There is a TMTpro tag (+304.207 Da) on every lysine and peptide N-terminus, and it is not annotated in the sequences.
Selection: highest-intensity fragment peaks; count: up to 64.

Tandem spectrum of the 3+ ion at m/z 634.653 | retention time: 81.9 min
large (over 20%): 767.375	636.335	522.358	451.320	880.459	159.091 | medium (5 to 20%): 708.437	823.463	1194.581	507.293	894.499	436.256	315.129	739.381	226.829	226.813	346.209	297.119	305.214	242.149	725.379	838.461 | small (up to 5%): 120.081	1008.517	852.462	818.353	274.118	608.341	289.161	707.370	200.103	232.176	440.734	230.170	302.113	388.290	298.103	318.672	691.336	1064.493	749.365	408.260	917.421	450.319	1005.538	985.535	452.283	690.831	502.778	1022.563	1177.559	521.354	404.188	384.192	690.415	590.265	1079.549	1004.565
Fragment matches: 289.161 y(2) +NR | 404.188 y(3) +D | 590.265 y(4) +W | 818.353 y(6) +NN | 917.421 y(7) +V | 1064.493 y(8) +F | 452.283 b(1) +F | 725.379 b(4) +AN[Deamidated]S | 838.461 b(5) +L | 985.535 b(6) +F | 707.370 b(4)-H2O | 120.081 immonium F | 159.091 immonium W | 305.214 intact tag
Top candidate: FAN[Deamidated]SLFVNNWDNR (85%)
Formula: C80[13C]7H125N21[15N]2O25 | Intensity explained: 13% | Backbone bonds with an ion: 8 of 12 | Precursor neutral mass: 1900.937 Da | Residues the ladder does not order: A2-S4, N12-R13

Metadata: Cleavage enzyme: trypsin. Note that the instrument was Orbitrap Fusion Lumos.